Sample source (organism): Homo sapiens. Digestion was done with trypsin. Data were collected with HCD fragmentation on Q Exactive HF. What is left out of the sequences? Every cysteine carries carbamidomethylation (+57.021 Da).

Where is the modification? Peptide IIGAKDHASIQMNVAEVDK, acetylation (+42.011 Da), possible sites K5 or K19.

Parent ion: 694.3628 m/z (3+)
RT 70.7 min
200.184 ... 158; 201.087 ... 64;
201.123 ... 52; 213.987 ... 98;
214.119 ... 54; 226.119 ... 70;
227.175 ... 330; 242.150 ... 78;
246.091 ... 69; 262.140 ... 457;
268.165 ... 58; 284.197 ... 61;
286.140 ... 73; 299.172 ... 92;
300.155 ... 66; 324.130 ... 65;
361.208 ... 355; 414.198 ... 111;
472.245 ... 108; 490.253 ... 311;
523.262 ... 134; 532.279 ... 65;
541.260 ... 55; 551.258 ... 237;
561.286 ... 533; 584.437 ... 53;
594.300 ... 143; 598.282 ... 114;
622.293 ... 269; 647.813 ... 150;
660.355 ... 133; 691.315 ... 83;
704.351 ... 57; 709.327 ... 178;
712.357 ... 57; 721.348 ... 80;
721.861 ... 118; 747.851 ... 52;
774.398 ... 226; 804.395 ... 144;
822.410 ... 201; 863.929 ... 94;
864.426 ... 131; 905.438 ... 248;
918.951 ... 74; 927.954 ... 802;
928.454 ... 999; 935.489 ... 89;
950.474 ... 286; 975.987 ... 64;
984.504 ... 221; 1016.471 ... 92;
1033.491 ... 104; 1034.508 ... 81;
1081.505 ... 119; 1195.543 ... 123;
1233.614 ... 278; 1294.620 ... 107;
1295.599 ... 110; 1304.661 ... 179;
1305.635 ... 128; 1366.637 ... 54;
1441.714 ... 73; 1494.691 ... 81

Modification site K5, peptide IIGAK[Acetyl]DHASIQMNVAEVDK. The site that agrees with y2+ at 262.140, y3+ at 361.208 and y5+ at 561.286 is K5 and not K19.

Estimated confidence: 0.99
Matched peaks:
201.087,internal-AE
201.123,internal-SI
214.119,internal-NV
227.175,b2+
242.150,internal-AK[Acetyl]
246.091,internal-MN
262.140,y2+
284.197,b3+
286.140,internal-K[Acetyl]D
299.172,internal-GAK[Acetyl]
300.155,internal-VAE
324.130,internal-DHA
361.208,y3+
414.198,internal-GAK[Acetyl]D
472.245,y4-H2O+
490.253,y4+
561.286,y5+
660.355,y6+
712.357,y13-H2O++
774.398,y7+
863.929,y15++
864.426,y15++ iso1
905.438,y8+
918.951,y17-H2O++
927.954,y17++
928.454,y17++ iso1
935.489,b9+
975.987,y18-NH3++
984.504,y18++
1016.471,y9-NH3+
1033.491,y9+
1233.614,y11+
1304.661,y12+
1441.714,y13+